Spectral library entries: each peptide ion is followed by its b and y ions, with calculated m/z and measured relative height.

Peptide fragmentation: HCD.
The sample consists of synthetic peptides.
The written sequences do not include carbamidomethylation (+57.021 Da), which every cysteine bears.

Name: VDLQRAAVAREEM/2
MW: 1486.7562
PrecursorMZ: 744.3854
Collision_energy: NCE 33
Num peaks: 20
150.058 4 y1
215.103 4 b2
328.187 2 b3
377.714 1 b7^2
516.766 2 y9^2
540.817 7 b10^2
564.245 2 y4
605.339 3 b11^2
612.346 4 b5
635.282 5 y5
637.338 100 y11^2
669.860 12 b12^2
683.383 1 b6
694.851 2 y12^2
734.350 3 y6
754.421 4 b7
805.387 7 y7
853.489 7 b8
876.424 13 y8
924.526 4 b9

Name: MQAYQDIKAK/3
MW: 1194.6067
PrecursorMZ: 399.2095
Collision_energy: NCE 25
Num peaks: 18
147.113 10 y1
218.150 20 y2
230.168 31 y4^2
260.106 41 b2
287.682 3 y5^2
331.143 16 b3
346.245 27 y3
351.711 13 y6^2
433.243 40 y7^2
459.329 22 y4
468.761 100 y8^2
494.207 7 b4
532.790 27 y9^2
574.356 49 y5
702.414 48 y6
737.292 3 b6
865.478 14 y7
936.515 2 y8

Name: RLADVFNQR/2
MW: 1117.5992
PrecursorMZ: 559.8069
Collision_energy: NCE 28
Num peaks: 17
175.119 22 y1
270.192 3 b2
303.178 3 y2
341.230 4 b3
408.722 2 b7^2
417.220 3 y3
456.257 100 b4
472.751 2 b8^2
555.325 26 b5
564.289 6 y4
663.357 100 y5
702.393 20 b6
778.384 6 y6
816.436 14 b7
849.421 11 y7
944.495 13 b8
962.505 25 y8

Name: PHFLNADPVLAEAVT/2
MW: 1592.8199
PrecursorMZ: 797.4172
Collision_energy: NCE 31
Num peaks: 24
110.071 1 imm(H)
120.066 3 y1
219.134 17 y2
235.119 16 b2
290.171 2 y3
382.187 6 b3
398.193 5 b7^2
419.214 1 y4
446.719 55 b8^2
495.271 7 b4
496.253 54 b9^2
552.795 100 b10^2
588.314 80 b11^2
609.314 7 b5
652.835 59 b12^2
680.352 13 b6
688.354 16 b13^2
795.378 57 b7
892.431 6 b8
991.500 91 b9
1104.584 35 b10
1175.621 15 b11
1304.663 10 b12
1375.700 19 b13

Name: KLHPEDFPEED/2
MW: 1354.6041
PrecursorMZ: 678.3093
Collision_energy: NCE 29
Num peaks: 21
134.045 18 y1
242.186 14 b2
263.087 19 y2
360.687 3 b6^2
379.245 100 b3
392.130 5 y3
434.222 15 b7^2
476.298 4 b4
482.748 37 b8^2
489.183 98 y4
547.269 34 b9^2
605.341 9 b5
611.791 34 b10^2
636.251 15 y5
720.367 24 b6
867.436 96 b7
964.489 4 b8
977.373 24 y8
1093.531 57 b9
1114.432 4 y9
1222.574 3 b10

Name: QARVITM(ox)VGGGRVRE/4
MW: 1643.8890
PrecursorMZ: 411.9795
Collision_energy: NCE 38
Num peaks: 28
148.060 11 y1
200.103 2 b2
228.140 4 b4^2
280.169 2 y4^2
304.162 7 y2
308.680 4 y5^2
337.191 8 y6^2
356.204 29 b3
365.701 100 y7^2
403.230 18 y3
415.236 91 y8^2
455.272 31 b4
458.258 2 b8^2
486.768 2 b9^2
488.753 13 y9^2
506.284 3 y14^3
515.279 4 b10^2
539.277 5 y10^2
543.790 1 b11^2
559.331 2 y4
568.357 12 b5
595.819 1 y11^2
616.353 2 y5
669.404 6 b6
673.374 2 y6
730.395 6 y7
816.440 1 b7
829.464 2 y8

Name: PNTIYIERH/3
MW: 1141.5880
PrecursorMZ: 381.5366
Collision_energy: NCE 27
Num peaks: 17
156.077 34 y1
156.593 3 y2^2
212.103 25 b2
221.114 2 y3^2
277.656 11 y4^2
312.178 16 y2
313.151 41 b3
359.188 19 y5^2
415.730 8 y6^2
426.235 30 b4
441.220 100 y3
466.253 8 y7^2
523.275 13 y8^2
554.305 89 y4
589.298 11 b5
717.368 98 y5
830.452 23 y6

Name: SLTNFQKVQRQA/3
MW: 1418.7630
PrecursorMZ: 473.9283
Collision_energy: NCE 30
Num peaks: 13
201.123 23 b2
365.222 6 y6^2
374.215 7 y3
429.251 8 y7^2
502.273 21 y4
502.785 18 y8^2
559.807 24 y9^2
601.342 28 y5
610.331 100 y10^2
666.873 3 y11^2
729.437 20 y6
857.495 11 y7
1004.564 5 y8

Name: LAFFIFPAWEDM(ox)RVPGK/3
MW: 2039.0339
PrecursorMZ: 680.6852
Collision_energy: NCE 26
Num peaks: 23
185.128 44 b2
301.187 28 y3
332.197 28 b3
352.200 1 y6^2
400.255 2 y4
479.265 15 b4
567.274 3 y9^2
592.349 4 b5
602.793 3 y10^2
651.319 94 y11^2
703.392 8 y6
724.853 100 y12^2
739.418 2 b6
781.395 93 y13^2
818.419 3 y7
854.929 70 y14^2
928.464 62 y15^2
947.461 4 y8
963.982 21 y16^2
1133.541 4 y9
1204.578 2 y10
1301.631 13 y11
1448.699 2 y12

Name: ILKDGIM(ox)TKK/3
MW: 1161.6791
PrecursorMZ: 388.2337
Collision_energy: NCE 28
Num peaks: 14
147.113 30 y1
227.175 10 b2
262.149 4 y4^2
275.208 8 y2
347.202 6 y6^2
376.255 11 y3
404.715 9 y7^2
468.763 90 y8^2
523.291 18 y4
525.305 100 y9^2
636.375 4 y5
693.396 22 y6
808.423 70 y7
936.518 5 y8

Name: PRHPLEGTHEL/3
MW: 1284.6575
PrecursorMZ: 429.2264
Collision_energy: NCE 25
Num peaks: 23
132.102 8 y1
196.114 8 b3^2
244.640 11 b4^2
254.161 22 b2
261.145 5 y2
301.182 35 b5^2
365.703 25 b6^2
391.220 100 b3
394.214 5 b7^2
398.203 10 y3
444.738 10 b8^2
448.230 83 y8^2
488.273 4 b4
513.267 46 b9^2
556.273 25 y5
577.789 14 b10^2
601.357 4 b5
685.315 60 y6
730.399 3 b6
787.421 3 b7
798.399 13 y7
888.469 12 b8
895.452 6 y8

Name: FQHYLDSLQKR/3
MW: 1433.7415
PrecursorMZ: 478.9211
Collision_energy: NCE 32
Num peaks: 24
175.119 36 y1
216.140 3 y3^2
272.682 14 y4^2
276.134 21 b2
303.214 29 y2
316.198 68 y5^2
373.711 12 y6^2
402.687 6 b6^2
413.193 33 b3
430.253 15 y7^2
431.272 92 y3
446.203 3 b7^2
511.785 35 y8^2
544.357 22 y4
576.257 11 b4
580.315 100 y9^2
631.389 45 y5
644.344 3 y10^2
689.341 4 b5
746.416 45 y6
804.367 7 b6
859.500 44 y7
891.400 8 b7
1022.563 28 y8

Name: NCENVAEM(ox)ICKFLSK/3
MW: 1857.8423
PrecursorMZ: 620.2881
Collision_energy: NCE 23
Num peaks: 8
275.081 35 b2
404.123 8 b3
586.296 4 y9^2
621.815 35 y10^2
671.349 15 y11^2
728.370 50 y12^2
792.892 100 y13^2
872.907 15 y14^2